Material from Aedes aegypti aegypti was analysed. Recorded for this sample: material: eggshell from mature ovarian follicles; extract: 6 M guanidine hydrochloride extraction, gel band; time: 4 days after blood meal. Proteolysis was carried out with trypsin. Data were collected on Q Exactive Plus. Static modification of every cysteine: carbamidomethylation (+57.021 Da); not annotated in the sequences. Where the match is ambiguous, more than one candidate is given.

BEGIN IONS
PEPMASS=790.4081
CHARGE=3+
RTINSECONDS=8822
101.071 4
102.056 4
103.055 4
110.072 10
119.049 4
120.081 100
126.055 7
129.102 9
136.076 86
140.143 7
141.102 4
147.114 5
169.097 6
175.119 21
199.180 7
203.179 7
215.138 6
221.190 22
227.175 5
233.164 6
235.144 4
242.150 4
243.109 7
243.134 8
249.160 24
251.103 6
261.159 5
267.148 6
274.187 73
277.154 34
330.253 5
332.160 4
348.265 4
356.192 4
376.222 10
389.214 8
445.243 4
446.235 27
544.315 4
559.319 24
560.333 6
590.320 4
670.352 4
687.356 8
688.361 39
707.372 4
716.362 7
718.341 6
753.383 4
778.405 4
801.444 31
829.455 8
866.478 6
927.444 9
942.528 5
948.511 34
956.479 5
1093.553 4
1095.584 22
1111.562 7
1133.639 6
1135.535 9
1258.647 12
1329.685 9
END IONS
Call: IYVYSVSDIAYFFLELGDVR (0.99)
Matched intensity: 73%; Bonds covered: 14 of 19; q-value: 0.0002; Precursor neutral mass: 2368.202 Da; Residues whose order the peaks leave open: I1-Y2, Y4-D8
Fragment assignments:
| m/z | ion |
|---|---|
| 102.056 | immonium E |
| 120.081 | immonium F |
| 136.076 | immonium Y |
| 175.119 | y1 |
| 215.138 | internal LE-CO |
| 233.164 | internal FL-CO |
| 243.134 | internal LE |
| 249.160 | a2 |
| 251.103 | internal YS |
| 261.159 | internal FL |
| 274.187 | y2 |
| 277.154 | b2 |
| 376.222 | b3 |
| 389.214 | y3 |
| 446.235 | y4 |
| 559.319 | y5 |
| 670.352 | y6-H2O |
| 688.361 | y6 |
| 707.372 | b6-H2O |
| 801.444 | y7 |
| 927.444 | b8 |
| 948.511 | y8 |
| 1093.553 | b10-H2O |
| 1095.584 | y9 |
| 1111.562 | b10 |
| 1258.647 | y10 |
| 1329.685 | y11 |